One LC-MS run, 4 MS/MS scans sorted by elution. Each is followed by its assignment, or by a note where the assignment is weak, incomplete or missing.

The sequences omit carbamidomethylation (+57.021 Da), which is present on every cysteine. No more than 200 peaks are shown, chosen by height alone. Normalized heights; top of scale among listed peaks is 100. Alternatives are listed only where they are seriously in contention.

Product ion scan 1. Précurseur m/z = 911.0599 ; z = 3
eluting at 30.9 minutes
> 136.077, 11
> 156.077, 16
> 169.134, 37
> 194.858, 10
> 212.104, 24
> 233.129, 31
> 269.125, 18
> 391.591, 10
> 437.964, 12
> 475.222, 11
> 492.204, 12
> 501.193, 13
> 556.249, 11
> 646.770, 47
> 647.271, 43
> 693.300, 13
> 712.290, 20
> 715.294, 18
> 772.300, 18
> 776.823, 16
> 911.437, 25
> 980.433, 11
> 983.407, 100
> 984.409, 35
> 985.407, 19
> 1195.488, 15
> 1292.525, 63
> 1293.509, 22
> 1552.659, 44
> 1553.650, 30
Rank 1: SPSPCWGPNPVPYPGDLGCHESSPH, fairly confident
PTMs: only the fixed ones
Identified fragments:
imm Y	136.077
y1	156.077
int PN	212.104
int GPN	269.125
int PCWG	501.193
y12^2	646.770
y12^2+i	647.271
y6	693.300
int PCWGPN	712.290
b6	715.294
b7	772.300
y14^2	776.823
y18^2	980.433
b9	983.407
b9+i	984.409
b9+2i	985.407
y11	1195.488
y12	1292.525
y14	1552.659
y14+i	1553.650

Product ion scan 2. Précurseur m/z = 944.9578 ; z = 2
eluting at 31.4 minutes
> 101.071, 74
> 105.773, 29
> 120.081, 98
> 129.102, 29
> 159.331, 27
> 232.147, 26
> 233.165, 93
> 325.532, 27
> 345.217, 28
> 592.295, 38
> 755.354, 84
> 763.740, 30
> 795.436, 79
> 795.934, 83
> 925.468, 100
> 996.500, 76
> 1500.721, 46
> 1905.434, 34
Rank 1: FLQGSSCIAGIYNETTK, fairly confident
PTMs: only the fixed ones
Identified fragments:
imm Q	101.071
imm F	120.081
y1-H2O	129.102
a2	233.165
y5	592.295
y6	755.354
y8	925.468
y9	996.500
y14	1500.721

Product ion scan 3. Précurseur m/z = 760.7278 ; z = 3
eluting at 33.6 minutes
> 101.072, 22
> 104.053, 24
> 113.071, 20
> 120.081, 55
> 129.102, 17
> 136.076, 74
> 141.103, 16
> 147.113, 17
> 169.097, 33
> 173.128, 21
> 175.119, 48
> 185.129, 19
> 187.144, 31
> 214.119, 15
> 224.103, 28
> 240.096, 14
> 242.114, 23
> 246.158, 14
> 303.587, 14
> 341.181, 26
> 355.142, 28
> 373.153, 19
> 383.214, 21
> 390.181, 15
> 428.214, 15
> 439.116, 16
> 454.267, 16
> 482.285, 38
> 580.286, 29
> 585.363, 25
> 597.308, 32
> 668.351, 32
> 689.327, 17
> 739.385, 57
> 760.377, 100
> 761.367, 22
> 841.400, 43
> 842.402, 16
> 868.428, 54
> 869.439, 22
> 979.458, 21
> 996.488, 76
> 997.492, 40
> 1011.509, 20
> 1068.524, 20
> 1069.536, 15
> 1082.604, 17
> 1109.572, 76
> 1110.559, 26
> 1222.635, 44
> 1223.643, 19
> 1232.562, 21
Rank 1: RTMIQ(deam)SPSGVILQEAADVHAR, leaning; RTMIQSPSGVILQEAADVHAR as its M+1 isotope, doubtful
Identified fragments (first sequence):
imm Q	101.072
imm M	104.053
y1	175.119
int PSG-H2O	224.103
int PSG	242.114
y2	246.158
int PSGV	341.181
y3	383.214
int PSGVI	454.267
y4	482.285
y5-NH3	580.286
y5	597.308
y6	668.351
y7	739.385
y8	868.428
y8+i	869.439
y9-NH3	979.458
y9	996.488
y9+i	997.492
y10	1109.572

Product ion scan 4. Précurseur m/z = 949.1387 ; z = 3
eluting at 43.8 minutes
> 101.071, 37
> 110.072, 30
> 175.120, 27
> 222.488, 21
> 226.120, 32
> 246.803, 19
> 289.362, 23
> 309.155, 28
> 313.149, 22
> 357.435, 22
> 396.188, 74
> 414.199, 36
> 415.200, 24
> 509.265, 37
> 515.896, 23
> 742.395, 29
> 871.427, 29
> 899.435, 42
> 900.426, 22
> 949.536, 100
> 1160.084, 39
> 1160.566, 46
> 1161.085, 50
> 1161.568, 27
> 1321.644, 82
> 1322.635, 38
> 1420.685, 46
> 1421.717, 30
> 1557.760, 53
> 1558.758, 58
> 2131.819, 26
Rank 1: SPQTIPTYTDALHVYSTVEGYIAYR, fairly confident
PTMs: none
Identified fragments:
imm Q	101.071
imm H	110.072
y1	175.120
int PQ	226.120
b3	313.149
b4-H2O	396.188
b4	414.199
b5-H2O	509.265
y6	742.395
y7	871.427
y20^2	1160.084
y11	1321.644
y12	1420.685
y13	1557.760
y13+i	1558.758

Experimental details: The peptides result from digestion with trypsin. The fragmentation method was HCD, and the measurements were made on Orbitrap Exploris 240.